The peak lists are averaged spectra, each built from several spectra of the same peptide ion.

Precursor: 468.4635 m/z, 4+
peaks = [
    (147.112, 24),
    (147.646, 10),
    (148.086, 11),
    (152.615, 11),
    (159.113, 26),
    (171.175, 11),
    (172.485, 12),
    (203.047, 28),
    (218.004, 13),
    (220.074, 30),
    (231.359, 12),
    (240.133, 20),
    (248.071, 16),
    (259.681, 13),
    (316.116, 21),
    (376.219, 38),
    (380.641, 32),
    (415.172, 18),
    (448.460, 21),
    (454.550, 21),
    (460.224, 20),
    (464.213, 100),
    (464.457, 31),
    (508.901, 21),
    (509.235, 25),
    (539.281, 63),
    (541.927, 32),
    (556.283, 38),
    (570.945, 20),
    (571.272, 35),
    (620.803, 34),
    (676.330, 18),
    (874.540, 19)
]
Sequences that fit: {"C(cam)SVM(ox)HEALHNHYTQK": "80%", "C(cam)SVMH(ox)EALHNHYTQK": "20%"}
Identified fragments (best match):
- y7(2+), 464.21
- y4, 539.28
- y9(2+), 556.28
- y3, 376.22
- y14(3+) M+1, 571.27
- y10(2+), 620.80
- y13(3+), 541.93
- b6(2+), 380.64
- a2, 220.07
- y12(3+) M+1, 509.24
- y1, 147.11
- y12(3+), 508.90
- b5(2+), 316.12
- y14(3+), 570.95
- internal NHY, 415.17
- y5, 676.33
- b2, 248.07

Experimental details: Fragmentation technique: HCD.